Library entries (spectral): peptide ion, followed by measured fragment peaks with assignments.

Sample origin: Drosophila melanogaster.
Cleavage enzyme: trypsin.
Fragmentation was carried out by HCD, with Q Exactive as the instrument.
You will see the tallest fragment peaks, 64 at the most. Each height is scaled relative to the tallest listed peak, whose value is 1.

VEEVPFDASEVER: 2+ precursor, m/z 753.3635
* 1049.486 1.000 = y(9)+
* 229.117 0.729 = b(2)+
* 129.102 0.655
* 358.160 0.630 = b(3)+
* 201.123 0.389 = a(2)+
* 175.119 0.292 = y(1)+
* 120.081 0.244 = imm. F
* 136.075 0.243
* 110.071 0.237
* 690.340 0.216 = y(6)+
* 186.123 0.190
* 288.118 0.159 = int ASE
* 147.112 0.152
* 183.112 0.139
* 525.246 0.130 = y(9)++
* 805.369 0.127 = y(7)+
* 985.515 0.121
* 102.055 0.121 = imm. E
* 228.133 0.118
* 984.511 0.115
* 952.437 0.107 = y(8)+
* 214.119 0.101
* 226.118 0.093
* 278.112 0.093
* 101.071 0.089
* 217.081 0.089 = int SE
* 259.091 0.088 = int EE
* 130.086 0.087
* 187.071 0.087 = int DA
* 173.128 0.084
* 719.330 0.084
* 233.094 0.083
* 1263.550 0.079
* 169.097 0.079
* 171.112 0.077
* 620.259 0.076
* 262.085 0.075
* 270.106 0.075 = int ASE-H2O
* 235.107 0.069
* 104.053 0.068
* 217.133 0.068
* 578.255 0.067
* 215.138 0.065
* 544.324 0.065
* 360.155 0.063 = int PFD
* 272.171 0.063
* 141.102 0.063
* 251.149 0.063
* 205.100 0.061
* 211.144 0.059
* 200.139 0.058
* 244.128 0.057
* 339.165 0.057
* 1148.556 0.056 = y(10)+
* 233.128 0.055
* 1277.600 0.055 = y(11)+
* 216.098 0.054
* 213.086 0.053
* 183.148 0.052
* 330.167 0.051 = a(3)+
* 233.164 0.051
* 297.155 0.051
* 315.165 0.051
* 325.150 0.049
Confidence: 0.90

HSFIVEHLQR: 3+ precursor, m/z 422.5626
* 110.072 1.000 = imm. H
* 129.102 0.510
* 120.081 0.370 = imm. F
* 147.113 0.297
* 175.119 0.257 = y(1)+
* 130.086 0.204
* 416.261 0.173 = y(3)+
* 136.076 0.170
* 197.128 0.158
* 194.092 0.152
* 201.123 0.136
* 682.363 0.136 = y(5)+
* 553.320 0.134 = y(4)+
* 185.165 0.131 = int IV-CO
* 207.112 0.130 = int SF-CO
* 260.196 0.120
* 173.128 0.114
* 781.428 0.113 = y(6)+
* 225.098 0.108 = b(2)+
* 277.164 0.106 = y(4)++
* 215.138 0.102
* 102.055 0.097 = imm. E
* 485.249 0.089 = b(4)+
* 157.134 0.084
* 235.105 0.074 = int SF
* 303.177 0.073 = y(2)+
* 225.123 0.070
* 434.222 0.069
* 199.180 0.067
* 527.273 0.062
* 104.053 0.061
* 867.444 0.061
* 251.150 0.055 = int HL
* 128.107 0.055
* 187.144 0.053
* 229.129 0.053
* 372.164 0.049 = b(3)+
* 183.113 0.049
* 157.098 0.049
* 143.118 0.048
* 233.166 0.048
* 213.159 0.047 = int IV
* 158.092 0.047 = y(1)-NH3+
* 153.102 0.045
* 324.143 0.044
* 613.330 0.042
* 211.119 0.040
* 221.128 0.039
* 267.109 0.037 = int EH
* 227.174 0.036
* 129.066 0.036
* 894.518 0.035 = y(7)+
* 310.177 0.034
* 617.349 0.034
* 713.357 0.034 = b(6)+
* 512.265 0.033
* 569.376 0.033
* 273.134 0.033
* 112.087 0.033 = imm. R-NH3
* 457.258 0.032 = a(4)+
* 456.292 0.032
* 249.160 0.031
* 371.241 0.031
* 664.345 0.030
Confidence: 0.99

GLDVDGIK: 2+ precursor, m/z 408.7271
* 143.118 1.000 = a(2)+
* 646.339 0.358 = y(6)+
* 199.180 0.274
* 590.313 0.263
* 317.218 0.196 = y(3)+
* 147.113 0.179 = y(1)+
* 387.150 0.173 = int DVDG
* 171.113 0.157 = b(2)+
* 187.107 0.136 = int DV-CO
* 129.102 0.117 = y(1)-H2O+
* 215.102 0.111 = int DV
* 234.144 0.111
* 432.244 0.100 = y(4)+
* 244.092 0.096
* 531.313 0.096 = y(5)+
* 703.398 0.088
* 130.086 0.081 = y(1)-NH3+
* 347.228 0.073
* 300.119 0.050
* 472.241 0.046 = a(5)+
* 330.129 0.040 = int DVD
* 286.139 0.038 = b(3)+
* 357.173 0.037
* 176.989 0.037
* 201.123 0.035 = int LD-CO
* 260.196 0.034 = y(2)+
* 227.175 0.032
* 174.992 0.032
* 462.255 0.032
* 216.134 0.030
* 175.119 0.029
* 444.207 0.027
* 129.066 0.027
* 258.144 0.026 = a(3)+
* 329.180 0.025
* 628.331 0.024 = y(6)-H2O+
* 229.118 0.023 = int LD
* 272.125 0.023 = int VDG
* 120.081 0.022
* 357.213 0.020
* 401.167 0.020
* 215.139 0.019
* 347.166 0.018
* 442.265 0.018
* 533.297 0.017
* 110.072 0.016
* 331.124 0.015
* 629.320 0.014
* 252.997 0.014
* 398.194 0.014
* 136.076 0.014
* 460.253 0.014
* 288.082 0.014
* 197.128 0.014
* 283.165 0.013
* 339.202 0.013
* 240.134 0.013
* 572.300 0.012
* 500.231 0.012 = b(5)+
Confidence: 0.99

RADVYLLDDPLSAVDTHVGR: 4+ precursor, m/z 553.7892
* 605.304 1.000 = b(5)+
* 718.388 0.792 = b(6)+
* 136.076 0.782 = imm. Y
* 941.479 0.604 = y(9)+
* 183.149 0.445 = int PL-CO
* 442.241 0.427 = b(4)+
* 129.102 0.400
* 684.342 0.383 = y(6)+
* 690.393 0.378 = a(6)+
* 569.315 0.356 = y(5)+
* 343.172 0.342 = b(3)+
* 110.072 0.337 = imm. H
* 783.411 0.303 = y(7)+
* 120.081 0.299
* 854.446 0.268 = y(8)+
* 577.311 0.255 = a(5)+
* 471.244 0.244 = y(9)++
* 211.144 0.196 = int PL
* 576.311 0.191 = y(11)++
* 331.208 0.151 = y(3)+
* 147.113 0.147
* 1061.522 0.146 = b(9)+
* 199.180 0.142 = int LL-CO
* 175.119 0.141 = y(1)+
* 1054.564 0.131 = y(10)+
* 232.140 0.130 = y(2)+
* 691.407 0.121
* 229.119 0.121 = int LD
* 328.113 0.116 = int DDP
* 468.270 0.114 = y(4)+
* 201.123 0.113 = int LS
* 298.176 0.111 = int PLS
* 130.086 0.109
* 384.543 0.099 = y(11)+++
* 285.161 0.098 = y(5)++
* 143.118 0.097 = int AV-CO
* 344.141 0.092
* 527.787 0.087 = y(10)++
* 213.087 0.085 = int DP
* 159.076 0.078 = int SA
* 946.500 0.077 = b(8)+
* 101.071 0.076
* 185.092 0.076 = int DP-CO
* 392.210 0.075 = y(7)++
* 369.213 0.072 = int PLSA
* 131.081 0.071 = int SA-CO
* 282.120 0.068
* 227.176 0.067 = int LL
* 427.728 0.067 = y(8)++
* 840.460 0.065
* 280.165 0.064 = int PLS-H2O
* 420.732 0.063
* 157.133 0.062
* 102.055 0.062
* 183.113 0.057 = int LS-H2O
* 567.310 0.057 = y(11)-H2O++
* 171.113 0.053 = int AV
* 159.092 0.053
* 187.145 0.053
* 413.204 0.053 = int DPLS
* 395.196 0.052
* 824.385 0.051
* 249.160 0.051
* 831.467 0.050 = b(7)+
Confidence: 0.99

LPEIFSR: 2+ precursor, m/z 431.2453
* 110.072 1.000
* 120.081 0.843 = imm. F
* 651.345 0.712 = y(5)+
* 522.303 0.665 = y(4)+
* 201.123 0.654
* 175.119 0.633 = y(1)+
* 374.703 0.519 = y(6)++
* 173.128 0.447
* 129.102 0.413
* 227.102 0.394
* 748.399 0.368 = y(6)+
* 199.108 0.314
* 409.219 0.292 = y(3)+
* 147.113 0.285
* 199.180 0.244
* 493.775 0.239
* 159.091 0.234
* 233.165 0.215
* 130.086 0.209
* 633.380 0.205
* 158.092 0.204 = y(1)-NH3+
* 520.292 0.157
* 229.117 0.155
* 136.076 0.153
* 183.149 0.150 = a(2)+
* 260.196 0.145
* 102.055 0.142 = imm. E
* 480.329 0.142
* 207.112 0.136
* 560.322 0.134
* 726.358 0.133
* 407.207 0.124
* 208.953 0.122
* 452.335 0.116
* 211.144 0.110 = b(2)+
* 550.313 0.108
* 101.071 0.107
* 340.187 0.104 = b(3)+
* 252.133 0.102
* 272.176 0.102
* 133.086 0.102
* 112.087 0.099 = imm. R-NH3
* 224.139 0.094
* 227.175 0.091
* 255.148 0.083
* 662.350 0.082
* 215.138 0.081
* 187.086 0.081
* 170.060 0.080
* 559.319 0.079
* 132.081 0.078
* 235.105 0.075
* 673.405 0.071
* 245.127 0.071 = y(2)-NH3+
* 115.087 0.070
* 116.071 0.069
* 276.166 0.068
* 183.112 0.067
* 262.151 0.067 = y(2)+
* 197.128 0.066
* 546.259 0.064
* 210.950 0.064
* 392.192 0.062 = y(3)-NH3+
* 401.285 0.061
Confidence: 0.99

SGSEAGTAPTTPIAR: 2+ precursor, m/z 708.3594
* 755.439 1.000 = y(7)+
* 984.545 0.503 = y(10)+
* 826.476 0.391 = y(8)+
* 129.102 0.222
* 1055.580 0.181 = y(11)+
* 175.119 0.168 = y(1)+
* 927.526 0.156 = y(9)+
* 414.161 0.147 = b(5)-H2O+
* 343.124 0.139 = b(4)-H2O+
* 456.292 0.137 = y(4)+
* 199.071 0.122 = int SE-H2O
* 136.076 0.117
* 214.082 0.115 = b(3)-H2O+
* 232.092 0.113 = b(3)+
* 147.113 0.109
* 782.473 0.103
* 288.118 0.096 = int SEA
* 145.060 0.093 = b(2)+
* 217.081 0.085 = int SE
* 659.398 0.071
* 102.055 0.069 = imm. E
* 643.267 0.068 = b(8)-H2O+
* 625.259 0.068
* 120.081 0.067
* 966.527 0.066 = y(10)-H2O+
* 159.076 0.065 = int GT
* 270.108 0.063 = int SEA-H2O
* 361.132 0.063 = b(4)+
* 325.112 0.062
* 212.102 0.061
* 173.092 0.058 = int TA
* 311.206 0.058
* 110.071 0.057
* 471.178 0.055 = b(6)-H2O+
* 439.264 0.055 = y(4)-NH3+
* 387.151 0.055
* 216.098 0.054
* 101.071 0.053 = int AG-CO
* 432.170 0.053 = b(5)+
* 572.224 0.052 = b(7)-H2O+
* 369.139 0.048
* 226.118 0.047
* 327.128 0.047
* 396.149 0.044
* 554.218 0.044
* 130.097 0.044
* 145.097 0.043 = int TA-CO
* 315.128 0.043
* 295.140 0.043
* 508.274 0.043
* 283.140 0.042
* 258.107 0.042 = int EAG
* 130.086 0.042
* 711.412 0.042
* 341.145 0.041
* 201.087 0.040 = int EA
* 557.340 0.039 = y(5)+
* 171.076 0.039
* 536.317 0.039
* 738.411 0.037 = y(7)-NH3+
* 129.066 0.037 = int AG
* 275.207 0.037
* 1007.587 0.037
* 244.092 0.037
Confidence: 0.99